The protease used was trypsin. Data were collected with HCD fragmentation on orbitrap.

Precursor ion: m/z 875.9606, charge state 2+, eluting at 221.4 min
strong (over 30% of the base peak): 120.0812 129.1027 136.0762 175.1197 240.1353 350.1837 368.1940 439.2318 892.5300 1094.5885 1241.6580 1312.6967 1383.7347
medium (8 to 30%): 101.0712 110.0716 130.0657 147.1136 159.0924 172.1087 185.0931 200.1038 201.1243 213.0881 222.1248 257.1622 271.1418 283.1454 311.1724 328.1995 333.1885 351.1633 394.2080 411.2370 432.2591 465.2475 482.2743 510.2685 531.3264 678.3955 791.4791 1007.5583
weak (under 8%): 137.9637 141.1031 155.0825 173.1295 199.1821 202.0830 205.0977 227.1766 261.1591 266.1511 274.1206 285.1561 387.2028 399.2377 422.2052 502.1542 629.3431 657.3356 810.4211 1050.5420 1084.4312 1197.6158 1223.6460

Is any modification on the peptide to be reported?
Yes. What should be reported: cyclisation to pyroglutamate on the N-terminus.

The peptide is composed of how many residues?
The peptide has 16 residues.

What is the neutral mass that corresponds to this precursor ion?
The m/z less the proton mass (1.00728), all multiplied by 2, is 1749.907 Da.

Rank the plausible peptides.
[-17.0265]-QKQAAFSDTIFVVGTR (0.99)

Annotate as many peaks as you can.
175.12	y1+
333.19	y3+
432.26	y4+
531.33	y5+
678.40	y6+
791.48	y7+
892.53	y8+
1007.56	y9+
1094.59	y10+
1241.66	y11+
1312.70	y12+
1383.73	y13+
240.14	b2+
368.19	b3+
439.23	b4+
510.27	b5+
657.34	b6+
1223.65	y11-H2O+
222.12	b2-H2O+
350.18	b3-H2O+
422.21	b4-NH3+
411.24	a4+
482.27	a5+
629.34	a6+
172.11	internal-QA-CO
200.10	internal-QA
257.16	internal-KQ
261.16	internal-IF
271.14	internal-QAA
328.20	internal-KQA
399.24	internal-KQAA
101.07	imm Q
120.08	imm F

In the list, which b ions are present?
b2, b3, b4, b5 and b6.

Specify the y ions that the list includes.
y1, y3, y4, y5, y6, y7, y8, y9, y10, y11, y12 and y13.